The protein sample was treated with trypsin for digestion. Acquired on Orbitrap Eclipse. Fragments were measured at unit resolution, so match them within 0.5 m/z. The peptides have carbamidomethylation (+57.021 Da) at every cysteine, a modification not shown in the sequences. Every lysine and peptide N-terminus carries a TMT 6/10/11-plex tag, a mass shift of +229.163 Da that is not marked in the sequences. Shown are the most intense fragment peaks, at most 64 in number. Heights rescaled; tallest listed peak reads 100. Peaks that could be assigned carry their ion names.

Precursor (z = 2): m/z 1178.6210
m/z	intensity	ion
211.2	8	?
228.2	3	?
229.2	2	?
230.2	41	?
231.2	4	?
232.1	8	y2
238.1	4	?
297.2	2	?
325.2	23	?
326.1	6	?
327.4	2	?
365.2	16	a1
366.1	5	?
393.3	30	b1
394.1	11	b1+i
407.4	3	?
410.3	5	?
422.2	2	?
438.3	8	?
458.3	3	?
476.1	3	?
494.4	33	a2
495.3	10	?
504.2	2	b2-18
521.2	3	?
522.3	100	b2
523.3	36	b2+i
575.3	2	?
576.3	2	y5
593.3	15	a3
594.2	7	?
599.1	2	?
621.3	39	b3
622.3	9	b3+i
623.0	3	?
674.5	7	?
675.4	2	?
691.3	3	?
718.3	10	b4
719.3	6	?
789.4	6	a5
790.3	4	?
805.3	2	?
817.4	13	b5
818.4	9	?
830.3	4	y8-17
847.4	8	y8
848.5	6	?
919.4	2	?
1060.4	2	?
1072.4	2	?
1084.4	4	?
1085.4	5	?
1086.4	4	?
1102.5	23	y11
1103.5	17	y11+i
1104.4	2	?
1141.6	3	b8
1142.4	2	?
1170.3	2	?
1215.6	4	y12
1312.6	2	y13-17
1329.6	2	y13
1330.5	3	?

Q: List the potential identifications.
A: YEVPVPLNIPSAPSSTNEGR - 0.99

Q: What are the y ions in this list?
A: y2, y5, y8, y11, y12 and y13.

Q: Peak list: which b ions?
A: b1, b2, b3, b4, b5 and b8.